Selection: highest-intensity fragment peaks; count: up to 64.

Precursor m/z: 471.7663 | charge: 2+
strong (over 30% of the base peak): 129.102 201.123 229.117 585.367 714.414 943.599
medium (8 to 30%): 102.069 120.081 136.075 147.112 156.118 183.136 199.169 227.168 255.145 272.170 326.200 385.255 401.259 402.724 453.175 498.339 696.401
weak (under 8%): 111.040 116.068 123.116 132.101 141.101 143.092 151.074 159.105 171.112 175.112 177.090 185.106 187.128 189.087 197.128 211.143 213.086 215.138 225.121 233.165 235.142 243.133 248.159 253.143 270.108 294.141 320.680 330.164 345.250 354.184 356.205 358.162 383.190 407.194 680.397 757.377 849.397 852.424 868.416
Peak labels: 201.123 a2, 714.414 y6, 585.367 y5, 229.117 b2, 272.170 y2, 696.401 y6-H2O, 255.145 y2-NH3, 385.255 y3, 498.339 y4, 215.138 internal IE-CO, 243.133 internal IE, 358.162 b3, 211.143 internal LP, 330.164 a3, 225.121 internal IE-H2O
Best match: DIESLLPR (98%)
Explained intensity: 47%

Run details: Digestion enzyme: trypsin.